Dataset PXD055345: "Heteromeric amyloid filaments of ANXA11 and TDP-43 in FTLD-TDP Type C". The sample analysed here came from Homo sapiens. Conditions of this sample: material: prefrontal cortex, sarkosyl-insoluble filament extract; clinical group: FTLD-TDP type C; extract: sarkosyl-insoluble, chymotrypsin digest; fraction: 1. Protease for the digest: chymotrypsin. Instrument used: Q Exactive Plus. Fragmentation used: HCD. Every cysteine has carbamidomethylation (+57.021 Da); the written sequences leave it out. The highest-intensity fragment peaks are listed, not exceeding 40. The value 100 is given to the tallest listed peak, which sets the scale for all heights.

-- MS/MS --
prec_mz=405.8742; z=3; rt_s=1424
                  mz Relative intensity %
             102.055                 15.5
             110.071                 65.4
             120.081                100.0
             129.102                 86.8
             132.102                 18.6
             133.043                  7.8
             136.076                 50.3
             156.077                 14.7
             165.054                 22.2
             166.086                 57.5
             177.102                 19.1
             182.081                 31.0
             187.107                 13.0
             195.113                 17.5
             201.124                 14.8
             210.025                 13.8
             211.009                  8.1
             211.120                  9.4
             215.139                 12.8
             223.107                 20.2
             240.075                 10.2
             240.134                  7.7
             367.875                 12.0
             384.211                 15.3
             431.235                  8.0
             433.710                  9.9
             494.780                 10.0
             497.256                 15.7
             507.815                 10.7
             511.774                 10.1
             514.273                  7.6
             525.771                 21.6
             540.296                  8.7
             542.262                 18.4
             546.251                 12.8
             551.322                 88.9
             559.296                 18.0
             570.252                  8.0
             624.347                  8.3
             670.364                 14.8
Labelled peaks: 166.09 is y1, 223.11 is y2, 546.25 is y5, 542.26 is b5, 670.36 is b6, 384.21 is b7 2+, 497.26 is b9 2+, 525.77 is b10 2+, 211.12 is b2-NH3, 514.27 is a5, 102.06 is Imm-E, 120.08 is Imm-F
Peptide candidates: {"AREGQKPPEGF": 0.99}
Precursor mass error: -3.0 ppm
Backbone bonds with an ion: 5 of 10
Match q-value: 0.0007
Measured neutral mass: 1214.601 Da
Residues whose order the peaks leave open: A1-Q5, P8-E9